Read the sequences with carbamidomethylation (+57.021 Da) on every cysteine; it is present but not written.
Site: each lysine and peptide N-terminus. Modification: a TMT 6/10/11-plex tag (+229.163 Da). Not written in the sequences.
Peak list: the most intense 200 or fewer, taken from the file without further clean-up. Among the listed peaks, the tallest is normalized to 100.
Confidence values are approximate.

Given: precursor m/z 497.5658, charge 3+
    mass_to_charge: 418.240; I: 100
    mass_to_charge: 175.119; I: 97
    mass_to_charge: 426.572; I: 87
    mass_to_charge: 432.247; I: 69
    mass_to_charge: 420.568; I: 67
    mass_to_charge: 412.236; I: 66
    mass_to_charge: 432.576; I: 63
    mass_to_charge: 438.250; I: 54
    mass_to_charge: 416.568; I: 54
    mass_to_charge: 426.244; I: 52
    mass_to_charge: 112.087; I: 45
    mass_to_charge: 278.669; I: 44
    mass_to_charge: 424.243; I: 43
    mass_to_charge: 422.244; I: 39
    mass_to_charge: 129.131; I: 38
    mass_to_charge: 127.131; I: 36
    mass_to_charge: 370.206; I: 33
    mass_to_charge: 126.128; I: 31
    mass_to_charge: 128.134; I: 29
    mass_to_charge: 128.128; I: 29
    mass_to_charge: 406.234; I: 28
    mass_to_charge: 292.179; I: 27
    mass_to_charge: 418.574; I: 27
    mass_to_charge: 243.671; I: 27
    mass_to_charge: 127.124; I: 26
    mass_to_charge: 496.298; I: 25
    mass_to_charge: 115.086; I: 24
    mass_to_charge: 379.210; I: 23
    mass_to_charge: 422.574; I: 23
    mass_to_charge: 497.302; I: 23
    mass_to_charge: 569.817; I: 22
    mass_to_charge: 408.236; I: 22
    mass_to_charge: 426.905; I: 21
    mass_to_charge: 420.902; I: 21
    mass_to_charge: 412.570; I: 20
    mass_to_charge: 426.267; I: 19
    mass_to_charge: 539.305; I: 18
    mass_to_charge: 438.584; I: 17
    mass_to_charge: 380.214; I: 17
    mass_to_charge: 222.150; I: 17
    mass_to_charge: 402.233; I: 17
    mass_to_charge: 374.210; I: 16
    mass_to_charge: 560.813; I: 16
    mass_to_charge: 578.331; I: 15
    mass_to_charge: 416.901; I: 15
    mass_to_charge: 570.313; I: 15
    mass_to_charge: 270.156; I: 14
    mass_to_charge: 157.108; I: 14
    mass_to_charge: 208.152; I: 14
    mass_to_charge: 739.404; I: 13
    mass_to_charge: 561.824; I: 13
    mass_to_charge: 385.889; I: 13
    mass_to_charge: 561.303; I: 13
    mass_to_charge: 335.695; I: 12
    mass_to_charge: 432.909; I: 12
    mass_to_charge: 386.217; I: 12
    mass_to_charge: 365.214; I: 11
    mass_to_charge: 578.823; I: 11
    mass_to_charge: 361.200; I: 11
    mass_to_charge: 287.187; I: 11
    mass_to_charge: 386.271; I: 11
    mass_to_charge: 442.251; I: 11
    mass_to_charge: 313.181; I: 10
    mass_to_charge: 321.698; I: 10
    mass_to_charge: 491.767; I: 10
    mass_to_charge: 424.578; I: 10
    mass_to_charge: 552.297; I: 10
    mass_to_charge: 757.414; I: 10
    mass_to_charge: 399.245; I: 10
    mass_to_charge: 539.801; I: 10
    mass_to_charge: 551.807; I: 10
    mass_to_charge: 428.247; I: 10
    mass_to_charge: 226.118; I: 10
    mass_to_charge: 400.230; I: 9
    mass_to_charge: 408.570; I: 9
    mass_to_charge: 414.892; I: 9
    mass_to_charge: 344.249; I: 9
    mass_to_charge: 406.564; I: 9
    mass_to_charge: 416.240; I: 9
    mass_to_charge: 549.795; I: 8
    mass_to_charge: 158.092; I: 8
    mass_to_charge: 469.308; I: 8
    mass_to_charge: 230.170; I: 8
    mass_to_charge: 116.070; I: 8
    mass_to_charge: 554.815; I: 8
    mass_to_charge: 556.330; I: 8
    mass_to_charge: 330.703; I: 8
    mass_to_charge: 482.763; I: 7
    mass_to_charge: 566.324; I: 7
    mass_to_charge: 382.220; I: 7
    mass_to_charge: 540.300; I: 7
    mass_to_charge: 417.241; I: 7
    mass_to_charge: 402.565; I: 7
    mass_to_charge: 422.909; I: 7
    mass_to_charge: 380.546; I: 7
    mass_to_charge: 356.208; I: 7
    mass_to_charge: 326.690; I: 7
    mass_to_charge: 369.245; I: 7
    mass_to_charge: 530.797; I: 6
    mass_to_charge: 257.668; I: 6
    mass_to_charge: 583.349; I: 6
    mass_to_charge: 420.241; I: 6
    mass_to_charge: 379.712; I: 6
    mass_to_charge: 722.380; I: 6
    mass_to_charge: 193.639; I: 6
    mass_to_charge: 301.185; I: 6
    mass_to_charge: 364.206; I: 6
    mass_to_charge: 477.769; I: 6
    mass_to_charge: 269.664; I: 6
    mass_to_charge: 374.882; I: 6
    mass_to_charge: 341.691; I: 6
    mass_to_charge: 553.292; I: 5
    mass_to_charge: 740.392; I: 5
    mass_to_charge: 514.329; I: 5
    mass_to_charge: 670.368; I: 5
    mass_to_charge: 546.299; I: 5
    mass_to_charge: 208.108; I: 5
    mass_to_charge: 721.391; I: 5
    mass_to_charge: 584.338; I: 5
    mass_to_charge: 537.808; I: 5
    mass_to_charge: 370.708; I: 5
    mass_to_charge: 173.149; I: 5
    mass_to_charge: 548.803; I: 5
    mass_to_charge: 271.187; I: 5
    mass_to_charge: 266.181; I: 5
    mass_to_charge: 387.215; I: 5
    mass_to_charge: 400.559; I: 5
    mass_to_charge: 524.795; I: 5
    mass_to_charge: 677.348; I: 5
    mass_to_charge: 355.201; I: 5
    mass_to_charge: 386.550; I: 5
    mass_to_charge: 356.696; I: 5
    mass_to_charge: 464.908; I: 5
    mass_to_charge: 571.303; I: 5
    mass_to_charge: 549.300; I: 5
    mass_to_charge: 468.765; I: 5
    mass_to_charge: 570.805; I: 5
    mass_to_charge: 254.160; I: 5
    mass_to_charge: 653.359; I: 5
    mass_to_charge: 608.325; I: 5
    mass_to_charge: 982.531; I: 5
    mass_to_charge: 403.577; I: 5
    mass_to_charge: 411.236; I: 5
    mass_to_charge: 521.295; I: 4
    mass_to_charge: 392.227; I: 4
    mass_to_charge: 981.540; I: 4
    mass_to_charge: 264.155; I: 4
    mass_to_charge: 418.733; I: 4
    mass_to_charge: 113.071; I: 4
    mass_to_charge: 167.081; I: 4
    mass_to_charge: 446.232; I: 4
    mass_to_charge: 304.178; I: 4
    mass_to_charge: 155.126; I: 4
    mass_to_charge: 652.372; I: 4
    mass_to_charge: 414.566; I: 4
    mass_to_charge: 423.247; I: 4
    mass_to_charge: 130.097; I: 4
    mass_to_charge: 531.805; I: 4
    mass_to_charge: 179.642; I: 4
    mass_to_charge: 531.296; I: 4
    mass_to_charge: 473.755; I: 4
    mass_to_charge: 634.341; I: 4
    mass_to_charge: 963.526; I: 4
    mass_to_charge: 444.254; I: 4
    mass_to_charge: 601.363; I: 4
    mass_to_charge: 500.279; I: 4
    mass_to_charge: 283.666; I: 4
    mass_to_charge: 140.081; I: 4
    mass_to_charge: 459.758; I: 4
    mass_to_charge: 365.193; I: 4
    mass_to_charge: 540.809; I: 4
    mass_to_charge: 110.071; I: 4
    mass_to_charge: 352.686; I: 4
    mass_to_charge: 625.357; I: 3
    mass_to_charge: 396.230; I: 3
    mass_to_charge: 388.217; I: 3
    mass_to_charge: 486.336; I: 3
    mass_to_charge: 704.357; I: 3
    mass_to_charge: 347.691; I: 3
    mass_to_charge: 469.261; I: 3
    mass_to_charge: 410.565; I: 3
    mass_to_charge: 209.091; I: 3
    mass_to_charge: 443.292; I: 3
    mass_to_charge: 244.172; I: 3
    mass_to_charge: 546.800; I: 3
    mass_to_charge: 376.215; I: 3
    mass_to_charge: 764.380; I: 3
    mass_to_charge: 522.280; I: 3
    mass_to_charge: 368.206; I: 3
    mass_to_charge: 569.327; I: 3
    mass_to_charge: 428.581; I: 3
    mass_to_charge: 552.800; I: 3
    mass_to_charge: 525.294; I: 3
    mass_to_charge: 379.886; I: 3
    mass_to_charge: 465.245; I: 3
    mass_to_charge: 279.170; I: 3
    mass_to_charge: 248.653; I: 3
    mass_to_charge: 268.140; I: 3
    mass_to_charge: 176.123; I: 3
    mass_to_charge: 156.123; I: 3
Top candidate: RGAS[Phospho]SS[Phospho]PQRR
Conf.: 55%
Other possibilities: RGASS[Phospho]S[Phospho]PQRR - 40%
The site of the modification is ambiguous.
Precursor neutral mass: 1489.676 Da
Peak assignments (top candidate):
* 175.119 = y1
* 556.330 = y4
* 278.669 = y4^2
* 386.271 = b1
* 193.639 = b1^2
* 443.292 = b2
* 222.150 = b2^2
* 514.329 = b3
* 257.668 = b3^2
* 157.108 = y1-18
* 158.092 = y1-17
* 442.251 = y3-17
* 539.305 = y4-17
* 270.156 = y4-17^2
* 625.357 = y5-98
* 313.181 = y5-98^2
* 356.696 = y6-98^2
* 426.267 = b2-17
* 583.349 = b4-98
* 292.179 = b4-98^2
* 335.695 = b5-98^2
* 486.336 = a3
* 464.908 = p-98^3
* 112.087 = imm. R-17
* 230.170 = whole tag
* 126.128 = reporter
* 127.124 = reporter
* 127.131 = reporter
* 128.128 = reporter
* 128.134 = reporter
* 129.131 = reporter
* 176.123 = y1 M+1
* 279.170 = y4^2 M+1
* 465.245 = p-98^3 M+1

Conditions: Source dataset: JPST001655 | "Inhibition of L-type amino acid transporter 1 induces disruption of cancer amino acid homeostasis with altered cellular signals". The sample is from Homo sapiens. Recorded for this sample: material: biliary tract cancer cells; strain: KKU-100; time: 15 min; extract: Fe(III)-IMAC phosphopeptide enrichment. Enzyme used for proteolysis: trypsin. Acquisition was done on Q Exactive.